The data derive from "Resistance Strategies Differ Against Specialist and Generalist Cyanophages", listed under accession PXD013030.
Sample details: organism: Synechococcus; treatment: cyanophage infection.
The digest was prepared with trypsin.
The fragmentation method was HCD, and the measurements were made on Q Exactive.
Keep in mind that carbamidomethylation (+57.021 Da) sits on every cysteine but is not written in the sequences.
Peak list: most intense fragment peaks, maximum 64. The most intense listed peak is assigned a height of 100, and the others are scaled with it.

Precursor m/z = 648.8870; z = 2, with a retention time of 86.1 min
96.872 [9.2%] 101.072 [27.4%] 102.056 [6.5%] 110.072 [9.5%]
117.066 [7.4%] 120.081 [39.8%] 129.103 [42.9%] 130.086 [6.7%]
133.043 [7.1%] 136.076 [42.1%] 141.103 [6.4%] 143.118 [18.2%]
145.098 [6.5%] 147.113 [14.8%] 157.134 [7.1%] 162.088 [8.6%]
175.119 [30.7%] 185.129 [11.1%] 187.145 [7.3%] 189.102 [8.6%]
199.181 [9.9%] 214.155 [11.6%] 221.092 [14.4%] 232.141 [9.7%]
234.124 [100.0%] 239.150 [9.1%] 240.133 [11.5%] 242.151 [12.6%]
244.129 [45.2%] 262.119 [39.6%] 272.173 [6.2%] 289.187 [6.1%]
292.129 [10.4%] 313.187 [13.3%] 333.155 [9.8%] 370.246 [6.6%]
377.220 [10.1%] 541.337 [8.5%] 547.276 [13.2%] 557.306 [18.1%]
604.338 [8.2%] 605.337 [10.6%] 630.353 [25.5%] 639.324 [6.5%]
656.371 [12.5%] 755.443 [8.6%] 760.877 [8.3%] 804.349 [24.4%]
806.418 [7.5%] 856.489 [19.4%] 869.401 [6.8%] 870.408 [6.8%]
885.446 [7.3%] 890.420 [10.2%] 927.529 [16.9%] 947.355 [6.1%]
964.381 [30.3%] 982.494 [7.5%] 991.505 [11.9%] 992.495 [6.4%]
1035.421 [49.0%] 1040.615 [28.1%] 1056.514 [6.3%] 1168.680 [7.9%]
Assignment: KQLATVVPVEGR (confident)
Mass error: +2.6 ppm; Share of listed intensity explained: 21%; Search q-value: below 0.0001; Measured neutral mass: 1295.759 Da; Residues the ladder does not order: P8-E10
Assignments: 101.072 imm(Q) | 102.056 imm(E) | 175.119 y1 | 232.141 y2 | 239.150 b2-H2O | 240.133 b2-NH3 | 370.246 b3 | 557.306 y5 | 656.371 y6 | 755.443 y7 | 856.489 y8 | 927.529 y9 | 1040.615 y10 | 1168.680 y11